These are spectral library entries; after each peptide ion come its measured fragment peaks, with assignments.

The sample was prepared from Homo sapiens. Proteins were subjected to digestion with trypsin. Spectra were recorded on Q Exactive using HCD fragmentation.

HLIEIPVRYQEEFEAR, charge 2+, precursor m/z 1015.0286
110.071; 30 "imm. H"
112.778; 71
112.834; 62
129.102; 27
175.119; 34 "y1"
215.102; 32
223.155; 22 "a2"
229.118; 20
246.156; 78 "y2"
251.150; 54 "b2"
253.748; 11
253.824; 14
253.874; 11
260.197; 16
286.139; 12
300.155; 10
344.145; 27
346.224; 12 "b3-H2O"
364.234; 13 "b3"
397.255; 21
401.166; 45
415.182; 29
427.182; 35
443.213; 29
493.276; 30 "b4"
514.250; 22
522.266; 26 "y4"
526.248; 12
583.335; 48
606.360; 24 "b5"
651.307; 18 "y5"
663.307; 13
706.330; 11
720.333; 12
757.871; 62
768.892; 86 "y12^2"
793.389; 47
795.413; 21
850.904; 10
851.407; 12
852.434; 83
907.445; 19
932.406; 14
941.436; 11
985.512; 10
989.493; 59
994.012; 13
1006.017; 17 "parent-H2O^2"
1006.514; 70 "parent-NH3^2"
1088.560; 37
1176.552; 15
1203.587; 33
1255.552; 17
1302.656; 20
1378.751; 16 "b11"
1406.667; 49 "y11-NH3"
1417.678; 11
1445.654; 13
1507.791; 19 "b12"
1514.737; 100
1586.780; 12
1761.879; 14 "y14-NH3"
1783.898; 41 "b14"
1854.934; 11 "b15"
How sure: 99%

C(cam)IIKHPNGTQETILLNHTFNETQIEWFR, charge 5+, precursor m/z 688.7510
101.071; 22 "imm. Q"
102.055; 15 "imm. E"
110.071; 12 "imm. H"
119.082; 4
120.081; 16 "imm. F"
129.102; 6
159.091; 9 "imm. W"
175.119; 22 "y1"
195.077; 5
197.128; 5 "internal TI-H2O"
212.103; 6 "internal PN"
215.139; 7 "internal TI"
230.113; 8 "internal TQ"
246.127; 40 "a2"
274.122; 23 "b2"
305.160; 8 "y2-NH3"
322.187; 17 "y2"
387.206; 8 "b3"
430.724; 9 "y6-H2O^2"
454.559; 5
508.266; 58 "y3"
511.265; 6 "b9^2"
566.290; 4 "b10-H2O^2"
566.787; 5 "b10-NH3^2"
575.295; 14 "b10^2"
619.298; 10 "y4-H2O"
631.306; 5 "b11-NH3^2"
634.349; 22 "b5-H2O"
637.308; 100 "y4"
639.816; 22 "b11^2"
652.361; 7 "b5"
672.823; 6
676.346; 5
681.334; 36 "b12-H2O^2"
685.026; 7
691.029; 6 "b18^3"
691.697; 5
725.385; 5
732.885; 5
733.385; 5
737.876; 15 "b13-H2O^2"
738.376; 15 "b13-H2O^2 13C"
746.881; 20 "b13^2"
750.392; 92 "y5"
772.728; 6
778.065; 10 "b20^3"
803.424; 10 "b14^2"
815.408; 5
821.080; 7 "b21^3"
821.413; 12 "b21^3 13C"
840.438; 6
848.759; 5
856.394; 7
860.445; 8 "y6-H2O"
861.424; 16 "y6-NH3"
878.451; 39 "y6"
939.429; 5
969.478; 8
979.499; 8 "y7"
1015.049; 5
1052.515; 7
1109.573; 4 "b19^2"
1166.596; 7 "b20^2"
1231.609; 6
How sure: 99%